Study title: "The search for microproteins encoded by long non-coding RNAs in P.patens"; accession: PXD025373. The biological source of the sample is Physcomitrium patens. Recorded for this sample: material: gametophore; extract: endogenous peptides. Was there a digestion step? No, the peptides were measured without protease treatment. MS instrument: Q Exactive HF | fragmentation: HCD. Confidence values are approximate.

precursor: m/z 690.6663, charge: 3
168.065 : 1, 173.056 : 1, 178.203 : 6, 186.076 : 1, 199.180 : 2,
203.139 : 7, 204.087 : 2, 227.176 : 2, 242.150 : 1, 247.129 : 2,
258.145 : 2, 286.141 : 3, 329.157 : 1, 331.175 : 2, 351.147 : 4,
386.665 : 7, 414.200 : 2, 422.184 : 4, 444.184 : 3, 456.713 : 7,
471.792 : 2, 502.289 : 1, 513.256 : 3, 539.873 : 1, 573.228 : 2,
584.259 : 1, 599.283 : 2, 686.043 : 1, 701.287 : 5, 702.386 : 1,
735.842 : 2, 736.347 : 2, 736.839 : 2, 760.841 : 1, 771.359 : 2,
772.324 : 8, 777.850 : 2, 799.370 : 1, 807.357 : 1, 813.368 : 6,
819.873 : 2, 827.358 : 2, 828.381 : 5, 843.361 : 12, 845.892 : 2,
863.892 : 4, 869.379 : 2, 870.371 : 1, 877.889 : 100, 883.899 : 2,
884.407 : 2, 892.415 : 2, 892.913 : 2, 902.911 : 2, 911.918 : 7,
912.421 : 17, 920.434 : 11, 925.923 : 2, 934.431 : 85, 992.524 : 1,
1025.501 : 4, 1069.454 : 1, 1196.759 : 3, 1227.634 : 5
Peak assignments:
ion	m/z
GD internal	173.056
LI-CO internal	199.180
y2	203.139
LI internal	227.176
b3	329.157
b6^2	351.147
b7^2	386.665
b8^2	422.184
b4	444.184
b5	573.228
b6	701.287
b7	772.324
b15^2	777.850
b16^2	813.368
b8	843.361
b17-NH3^2	869.379
b17^2	877.889
b18-NH3^2	925.923
b18^2	934.431
b10	1069.454
y12	1227.634
Leading candidate: RGDDEQAAPESGRNAAELIA (0.99)
Modified residues: none
Formula: C83H136N28O34
Theoretical neutral mass: 2068.9774 Da
Error: -0.1 ppm
Backbone bonds with an ion: 11 of 19
Neutral mass: 2068.977 Da
Residues whose order the peaks leave open: R1-D3, P9-E10, S11-A15, I19-A20